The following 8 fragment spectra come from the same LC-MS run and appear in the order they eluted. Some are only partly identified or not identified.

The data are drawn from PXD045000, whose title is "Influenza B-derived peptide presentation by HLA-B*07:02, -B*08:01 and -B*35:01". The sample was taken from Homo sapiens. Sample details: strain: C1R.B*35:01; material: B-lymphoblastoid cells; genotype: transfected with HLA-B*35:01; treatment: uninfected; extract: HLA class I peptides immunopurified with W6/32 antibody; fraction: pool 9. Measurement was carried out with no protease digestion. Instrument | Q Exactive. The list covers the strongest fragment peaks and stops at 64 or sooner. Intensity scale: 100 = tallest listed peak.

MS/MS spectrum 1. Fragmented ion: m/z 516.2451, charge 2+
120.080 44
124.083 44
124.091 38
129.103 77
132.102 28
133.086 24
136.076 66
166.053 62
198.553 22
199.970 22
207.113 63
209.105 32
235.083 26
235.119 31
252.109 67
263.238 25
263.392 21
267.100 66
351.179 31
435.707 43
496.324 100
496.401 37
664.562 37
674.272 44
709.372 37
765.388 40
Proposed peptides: unidentified

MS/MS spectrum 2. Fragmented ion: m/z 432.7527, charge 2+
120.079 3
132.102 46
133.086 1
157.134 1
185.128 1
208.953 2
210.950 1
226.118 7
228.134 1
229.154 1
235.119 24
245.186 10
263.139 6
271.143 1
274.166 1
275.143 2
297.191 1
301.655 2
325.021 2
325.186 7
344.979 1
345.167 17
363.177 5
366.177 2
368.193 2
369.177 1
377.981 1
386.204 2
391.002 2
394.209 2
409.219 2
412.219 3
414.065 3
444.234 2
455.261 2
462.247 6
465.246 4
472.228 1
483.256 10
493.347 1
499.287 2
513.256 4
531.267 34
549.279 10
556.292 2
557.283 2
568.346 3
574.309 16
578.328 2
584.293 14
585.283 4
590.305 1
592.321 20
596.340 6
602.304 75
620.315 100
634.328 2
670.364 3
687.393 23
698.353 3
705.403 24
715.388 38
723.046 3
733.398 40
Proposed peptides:
1. HPQVSALL: 90%
Mods: none | Backbone bonds with an ion: 6 of 7
Assigned peaks: y1 = 132.10 | y2 = 245.19 | b2 = 235.12 | b3 = 363.18 | b4 = 462.25 | b5 = 549.28 | b5 2+ = 275.14 | b6 = 620.32 | b7 = 733.40 | b3-H2O = 345.17 | b4-H2O = 444.23 | b5-H2O = 531.27 | b6-H2O = 602.30 | b6-H2O 2+ = 301.66 | b7-H2O = 715.39 | a6 = 592.32 | a7 = 705.40 | internal AL-CO = 157.13 | internal AL = 185.13 | internal PQ = 226.12 | internal QV = 228.13 | internal PQV = 325.19 | internal QVSA = 386.20 | internal PQVS = 412.22 | internal PQVSA = 483.26 | internal PQVSAL = 596.34

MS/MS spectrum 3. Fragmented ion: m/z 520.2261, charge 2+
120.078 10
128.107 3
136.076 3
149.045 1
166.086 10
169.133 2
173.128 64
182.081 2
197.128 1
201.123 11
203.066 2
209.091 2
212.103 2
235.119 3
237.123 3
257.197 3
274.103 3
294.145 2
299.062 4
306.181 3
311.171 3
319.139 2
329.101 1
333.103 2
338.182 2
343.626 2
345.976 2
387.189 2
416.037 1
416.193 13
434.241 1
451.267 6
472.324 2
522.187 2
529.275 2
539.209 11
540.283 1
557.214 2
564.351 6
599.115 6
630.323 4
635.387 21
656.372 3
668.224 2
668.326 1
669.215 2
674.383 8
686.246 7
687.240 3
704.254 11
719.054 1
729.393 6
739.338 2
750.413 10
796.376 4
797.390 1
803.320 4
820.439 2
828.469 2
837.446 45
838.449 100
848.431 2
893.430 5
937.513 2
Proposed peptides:
1. EPTNDM(ox)VAF: 85%
2. other: 15%
Mods: oxidation on M6 | Backbone bonds with an ion: 4 of 8
Assigned peaks: y1 = 166.09 | y2 = 237.12 | b5 = 557.21 | b6 = 704.25 | b7 = 803.32 | b2-H2O = 209.09 | b5-H2O = 539.21 | b6-H2O = 686.25
Probable second peptide in the scan: TVSDAILRY [z=2] - y1 = 182.08 | b2 = 201.12 | y2 = 338.18 | y3 = 451.27 | y4 = 564.35 | y5 = 635.39 | y6 = 750.41 | y7 = 837.45

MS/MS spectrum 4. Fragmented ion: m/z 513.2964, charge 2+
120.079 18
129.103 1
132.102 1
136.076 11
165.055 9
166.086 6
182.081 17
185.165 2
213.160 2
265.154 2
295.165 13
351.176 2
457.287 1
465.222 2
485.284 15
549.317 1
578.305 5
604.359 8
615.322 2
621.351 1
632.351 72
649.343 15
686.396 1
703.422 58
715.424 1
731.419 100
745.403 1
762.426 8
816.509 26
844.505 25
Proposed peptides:
1. RAASVFVLY: 90%
Mods: none | Backbone bonds with an ion: 4 of 8
Assigned peaks: y1 = 182.08 | y2 = 295.17 | b5 = 485.28 | b6 = 632.35 | b7 = 731.42 | b8 = 844.51 | b6-NH3 = 615.32 | a5 = 457.29 | a6 = 604.36 | a7 = 703.42 | a8 = 816.51 | internal VL-CO = 185.17 | internal VL = 213.16 | imm. F = 120.08 | imm. Y = 136.08
Probable second peptide in the scan: NVHNLAIVF [z=2] - y1 = 166.09 | y2 = 265.15 | b3 = 351.18 | b4 = 465.22 | b5 = 578.31 | b6 = 649.34 | b7 = 762.43

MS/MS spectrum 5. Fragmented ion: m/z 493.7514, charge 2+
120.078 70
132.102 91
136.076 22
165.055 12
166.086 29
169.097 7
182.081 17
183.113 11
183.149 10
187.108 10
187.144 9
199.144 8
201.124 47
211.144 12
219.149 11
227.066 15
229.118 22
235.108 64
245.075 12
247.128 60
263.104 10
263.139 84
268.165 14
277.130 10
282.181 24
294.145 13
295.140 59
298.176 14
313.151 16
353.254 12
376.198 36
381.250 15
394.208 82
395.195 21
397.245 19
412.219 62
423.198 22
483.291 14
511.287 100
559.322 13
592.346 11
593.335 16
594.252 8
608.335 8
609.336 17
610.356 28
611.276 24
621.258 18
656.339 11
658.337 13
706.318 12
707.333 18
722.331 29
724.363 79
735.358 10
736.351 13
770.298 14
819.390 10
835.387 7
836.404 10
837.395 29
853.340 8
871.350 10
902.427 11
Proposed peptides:
1. LPAVNNDPF: 95%
Mods: none | Backbone bonds with an ion: 6 of 8
Assigned peaks: y1 = 166.09 | y2 = 263.14 | b2 = 211.14 | b3 = 282.18 | b4 = 381.25 | b6 = 609.34 | b7 = 724.36 | b7-NH3 = 707.33 | a2 = 183.15 | a4 = 353.25

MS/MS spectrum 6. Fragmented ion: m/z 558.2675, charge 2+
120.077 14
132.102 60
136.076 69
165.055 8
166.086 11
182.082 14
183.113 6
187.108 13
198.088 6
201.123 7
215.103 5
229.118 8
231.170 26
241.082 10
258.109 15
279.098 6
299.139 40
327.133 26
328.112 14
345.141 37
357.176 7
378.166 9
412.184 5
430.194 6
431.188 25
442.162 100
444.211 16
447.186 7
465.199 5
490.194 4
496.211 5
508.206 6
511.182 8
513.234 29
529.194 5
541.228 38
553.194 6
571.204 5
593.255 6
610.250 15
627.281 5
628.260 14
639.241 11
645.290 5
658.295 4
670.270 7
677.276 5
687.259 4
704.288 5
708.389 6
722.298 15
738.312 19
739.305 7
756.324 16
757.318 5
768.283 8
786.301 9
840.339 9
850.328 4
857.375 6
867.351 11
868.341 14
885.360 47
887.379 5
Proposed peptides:
1. YYDVSQEVL: 98%
Mods: none | Backbone bonds with an ion: 7 of 8
Assigned peaks: y1 = 132.10 | y2 = 231.17 | b2 = 327.13 | b3 = 442.16 | b4 = 541.23 | b5 = 628.26 | b6 = 756.32 | b7 = 885.36 | b5-H2O = 610.25 | b6-H2O = 738.31 | b7-H2O = 867.35 | b7-NH3 = 868.34 | a2 = 299.14 | a4 = 513.23 | internal VS = 187.11 | internal EV-CO = 201.12 | internal DV = 215.10 | internal EV = 229.12 | internal QE = 258.11 | internal YD = 279.10 | internal SQE = 345.14 | internal QEV = 357.18 | internal YDV = 378.17 | internal DVSQ = 430.19 | internal VSQE = 444.21 | internal YDVS = 465.20 | imm. Y = 136.08

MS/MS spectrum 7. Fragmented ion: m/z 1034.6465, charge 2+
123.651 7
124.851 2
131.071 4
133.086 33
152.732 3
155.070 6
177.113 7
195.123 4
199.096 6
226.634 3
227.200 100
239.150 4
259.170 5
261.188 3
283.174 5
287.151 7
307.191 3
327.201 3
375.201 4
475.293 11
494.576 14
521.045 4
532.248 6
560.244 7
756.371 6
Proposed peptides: not identified

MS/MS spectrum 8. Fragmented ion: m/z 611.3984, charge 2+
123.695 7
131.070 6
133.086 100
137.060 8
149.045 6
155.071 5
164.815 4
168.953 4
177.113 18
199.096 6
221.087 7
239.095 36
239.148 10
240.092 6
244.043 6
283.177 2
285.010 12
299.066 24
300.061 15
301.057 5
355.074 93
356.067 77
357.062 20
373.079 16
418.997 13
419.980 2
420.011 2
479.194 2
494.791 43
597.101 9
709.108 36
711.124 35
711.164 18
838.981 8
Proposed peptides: unknown